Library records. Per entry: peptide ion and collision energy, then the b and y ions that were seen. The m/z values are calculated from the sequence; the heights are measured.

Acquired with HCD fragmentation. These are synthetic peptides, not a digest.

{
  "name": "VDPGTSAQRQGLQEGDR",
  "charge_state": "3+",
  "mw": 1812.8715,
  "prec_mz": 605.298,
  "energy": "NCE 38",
  "peaks": [
  {"mz": 175.119, "intensity": 439, "label": "y1"},
  {"mz": 215.103, "intensity": 113, "label": "b2"},
  {"mz": 290.146, "intensity": 19, "label": "y2"},
  {"mz": 302.638, "intensity": 13, "label": "y5^2"},
  {"mz": 347.167, "intensity": 170, "label": "y3"},
  {"mz": 476.210, "intensity": 86, "label": "y4"},
  {"mz": 529.771, "intensity": 35, "label": "y9^2"},
  {"mz": 593.800, "intensity": 76, "label": "y10^2"},
  {"mz": 604.269, "intensity": 74, "label": "y5"},
  {"mz": 605.812, "intensity": 24, "label": "b12^2"},
  {"mz": 629.318, "intensity": 151, "label": "y11^2"},
  {"mz": 669.842, "intensity": 14, "label": "b13^2"},
  {"mz": 672.834, "intensity": 332, "label": "y12^2"},
  {"mz": 717.353, "intensity": 36, "label": "y6"},
  {"mz": 723.358, "intensity": 339, "label": "y13^2"},
  {"mz": 734.363, "intensity": 39, "label": "b14^2"},
  {"mz": 751.869, "intensity": 1000, "label": "y14^2"},
  {"mz": 774.374, "intensity": 108, "label": "y7"},
  {"mz": 800.395, "intensity": 581, "label": "y15^2"},
  {"mz": 902.433, "intensity": 85, "label": "y8"}
]
}

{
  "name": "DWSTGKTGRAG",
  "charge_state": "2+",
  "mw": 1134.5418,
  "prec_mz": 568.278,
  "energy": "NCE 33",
  "peaks": [
  {"mz": 147.076, "intensity": 44, "label": "y2"},
  {"mz": 295.174, "intensity": 23, "label": "y6^2"},
  {"mz": 302.114, "intensity": 516, "label": "b2"},
  {"mz": 323.685, "intensity": 60, "label": "y7^2"},
  {"mz": 360.199, "intensity": 135, "label": "y4"},
  {"mz": 374.209, "intensity": 269, "label": "y8^2"},
  {"mz": 389.146, "intensity": 119, "label": "b3"},
  {"mz": 417.725, "intensity": 815, "label": "y9^2"},
  {"mz": 461.247, "intensity": 469, "label": "y5"},
  {"mz": 495.244, "intensity": 77, "label": "b9^2"},
  {"mz": 510.765, "intensity": 1000, "label": "y10^2"},
  {"mz": 530.762, "intensity": 66, "label": "b10^2"},
  {"mz": 589.342, "intensity": 166, "label": "y6"},
  {"mz": 646.363, "intensity": 814, "label": "y7"},
  {"mz": 747.411, "intensity": 600, "label": "y8"},
  {"mz": 834.443, "intensity": 920, "label": "y9"}
]
}

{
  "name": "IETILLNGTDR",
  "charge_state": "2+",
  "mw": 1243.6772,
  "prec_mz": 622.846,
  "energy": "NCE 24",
  "peaks": [
  {"mz": 175.119, "intensity": 52, "label": "y1"},
  {"mz": 243.134, "intensity": 866, "label": "b2"},
  {"mz": 290.146, "intensity": 36, "label": "y2"},
  {"mz": 338.175, "intensity": 2, "label": "y6^2"},
  {"mz": 344.182, "intensity": 524, "label": "b3"},
  {"mz": 391.194, "intensity": 40, "label": "y3"},
  {"mz": 394.717, "intensity": 41, "label": "y7^2"},
  {"mz": 448.215, "intensity": 260, "label": "y4"},
  {"mz": 451.259, "intensity": 26, "label": "y8^2"},
  {"mz": 457.266, "intensity": 361, "label": "b4"},
  {"mz": 501.783, "intensity": 165, "label": "y9^2"},
  {"mz": 562.258, "intensity": 762, "label": "y5"},
  {"mz": 566.304, "intensity": 35, "label": "y10^2"},
  {"mz": 570.350, "intensity": 243, "label": "b5"},
  {"mz": 675.342, "intensity": 959, "label": "y6"},
  {"mz": 683.434, "intensity": 69, "label": "b6"},
  {"mz": 788.426, "intensity": 1000, "label": "y7"},
  {"mz": 797.477, "intensity": 20, "label": "b7"},
  {"mz": 854.498, "intensity": 6, "label": "b8"},
  {"mz": 901.510, "intensity": 256, "label": "y8"},
  {"mz": 955.546, "intensity": 2, "label": "b9"},
  {"mz": 1002.558, "intensity": 777, "label": "y9"},
  {"mz": 1070.573, "intensity": 3, "label": "b10"},
  {"mz": 1131.600, "intensity": 91, "label": "y10"}
]
}